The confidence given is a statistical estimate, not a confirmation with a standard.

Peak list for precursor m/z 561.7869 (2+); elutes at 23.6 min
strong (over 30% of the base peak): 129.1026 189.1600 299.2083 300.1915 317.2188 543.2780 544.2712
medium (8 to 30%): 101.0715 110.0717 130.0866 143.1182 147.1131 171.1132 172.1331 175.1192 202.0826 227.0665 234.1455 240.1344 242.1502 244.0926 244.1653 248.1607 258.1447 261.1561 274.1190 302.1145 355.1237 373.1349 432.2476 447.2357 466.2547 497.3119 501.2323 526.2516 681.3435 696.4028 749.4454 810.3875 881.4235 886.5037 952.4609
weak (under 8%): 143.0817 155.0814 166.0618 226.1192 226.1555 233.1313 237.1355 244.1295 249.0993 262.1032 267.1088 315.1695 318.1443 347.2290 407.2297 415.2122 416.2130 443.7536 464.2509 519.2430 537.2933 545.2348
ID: AVAAEGSAGPHR (high)
Monoisotopic mass: 1121.5578 Da | Mass error: +1.3 ppm | Intensity explained: 16% | Backbone bonds with an ion: 7 of 11 | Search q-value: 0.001 | Organism: Gallus gallus | Observed mass: 1121.559 Da | Cleavage: one end was not made by the enzyme | Residues whose order the peaks leave open: A1-V2, G6-S7, G9-H11
Fragment annotation:
  110.07 H immonium
  143.12 a2
  171.11 b2
  175.12 y1
  242.15 b3
  466.25 y4
  537.29 y5
  681.34 y7
  810.39 y8
  881.42 y9
  952.46 y10

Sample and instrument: A survey of the proteomes of about 100 taxonomically diverse organisms from all kingdoms of life (bacteria, archaea, protists, fungi, plants, animals), measured with one standardized workflow using a microstructured chromatography column. Eukaryotic digests were split into 8 high-pH reversed-phase fractions, while prokaryotes were measured as single runs. The data are used to compare proteome composition across species and to train peptide property prediction. Sample conditions: organism: Gallus gallus; fraction: high-pH fraction 7. Protein digestion was performed with trypsin. Precursors were fragmented using HCD; instrument: Q Exactive.